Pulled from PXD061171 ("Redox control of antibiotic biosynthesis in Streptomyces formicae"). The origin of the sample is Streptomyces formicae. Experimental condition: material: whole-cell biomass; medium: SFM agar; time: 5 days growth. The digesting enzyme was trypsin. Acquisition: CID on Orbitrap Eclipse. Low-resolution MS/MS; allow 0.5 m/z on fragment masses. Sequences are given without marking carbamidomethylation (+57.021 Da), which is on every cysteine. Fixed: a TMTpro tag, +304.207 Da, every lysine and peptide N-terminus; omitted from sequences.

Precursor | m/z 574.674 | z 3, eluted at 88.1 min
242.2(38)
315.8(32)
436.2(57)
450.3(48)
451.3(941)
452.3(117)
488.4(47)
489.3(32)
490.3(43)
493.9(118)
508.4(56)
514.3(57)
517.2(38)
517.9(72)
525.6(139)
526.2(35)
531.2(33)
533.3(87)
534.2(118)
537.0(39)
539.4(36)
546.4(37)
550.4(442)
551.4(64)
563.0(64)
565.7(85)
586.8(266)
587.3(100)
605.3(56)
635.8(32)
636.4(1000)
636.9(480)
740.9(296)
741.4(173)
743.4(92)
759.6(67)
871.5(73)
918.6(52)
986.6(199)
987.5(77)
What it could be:
  DLPIQDWVK (99%)
Matched intensity: 57% | Organism: Streptomyces formicae | Precursor neutral mass: 1721.000 Da | Residues the ladder does not order: D1-L2, P3-I4
Peak identities:
* 636.4 = b8++
* 451.3 = y1
* 550.4 = y2
* 986.6 = b6
* 493.9 = b6++
* 452.3 = y1 13C
* 743.4 = b4
* 533.3 = b2
* 987.5 = b6 13C
* 871.5 = b5
* 551.4 = y2 13C
* 436.2 = b5++
* 490.3 = y5++